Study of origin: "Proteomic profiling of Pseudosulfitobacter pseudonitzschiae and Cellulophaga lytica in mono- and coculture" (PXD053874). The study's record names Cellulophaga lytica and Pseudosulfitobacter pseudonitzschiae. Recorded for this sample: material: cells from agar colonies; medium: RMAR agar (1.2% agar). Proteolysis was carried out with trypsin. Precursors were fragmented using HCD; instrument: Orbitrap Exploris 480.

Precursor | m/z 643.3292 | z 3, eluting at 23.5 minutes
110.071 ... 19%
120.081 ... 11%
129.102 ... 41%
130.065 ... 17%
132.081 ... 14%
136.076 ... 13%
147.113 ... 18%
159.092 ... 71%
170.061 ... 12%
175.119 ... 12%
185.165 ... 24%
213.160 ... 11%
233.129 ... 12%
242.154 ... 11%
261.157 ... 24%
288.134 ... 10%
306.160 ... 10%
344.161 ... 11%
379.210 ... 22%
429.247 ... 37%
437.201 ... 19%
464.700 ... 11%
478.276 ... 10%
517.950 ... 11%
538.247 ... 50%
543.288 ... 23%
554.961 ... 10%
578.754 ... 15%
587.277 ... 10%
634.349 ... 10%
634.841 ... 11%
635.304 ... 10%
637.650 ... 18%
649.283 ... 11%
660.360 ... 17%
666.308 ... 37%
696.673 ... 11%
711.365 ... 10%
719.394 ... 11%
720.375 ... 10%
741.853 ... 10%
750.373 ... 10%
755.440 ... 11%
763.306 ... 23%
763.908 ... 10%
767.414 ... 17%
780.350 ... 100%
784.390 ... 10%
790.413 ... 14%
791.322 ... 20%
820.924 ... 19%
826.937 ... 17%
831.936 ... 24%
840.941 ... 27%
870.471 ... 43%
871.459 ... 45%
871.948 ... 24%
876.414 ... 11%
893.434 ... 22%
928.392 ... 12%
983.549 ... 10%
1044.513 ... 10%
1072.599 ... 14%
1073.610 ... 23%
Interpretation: WTDYKNHIDLVNPANK (confident, 99%)
Formula: C87H130N24O26
Calculated mass: 1926.9588 Da
Bonds covered: 9 of 15
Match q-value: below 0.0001
From protein: succinate dehydrogenase (Celly_1407, F0RHX0)
Residues: 17-32
Organism: Cellulophaga lytica
Order not shown by the fragments: D3-H7, L10-V11, P13-A14
Assignments: y1 147.113 | y2 261.157 | y4 429.247 | y5 543.288 | y7 755.440 | y8 870.471 | y9 983.549 | y14^2 820.924 | y15^2 871.459 | b2 288.134 | b9^2 587.277 | b12^2 750.373 | y1-18 129.102 | b7-17 928.392 | b7-17^2 464.700 | b9-17^2 578.754 | b10-17^2 635.304 | b12-17^2 741.853 | prec-17^3 637.650 | imm. H 110.071 | imm. Y 136.076 | imm. W 159.092
Looks chimeric with: IQHVKDANGKDLPYTINQTMMR, charge 4, m/z 644.08; its peaks: y1 175.119 | y2 306.160 | b3 379.210 | y3 437.201 | b4 478.276 | y4 538.247 | y5 666.308 | y6 780.350 | y7 893.434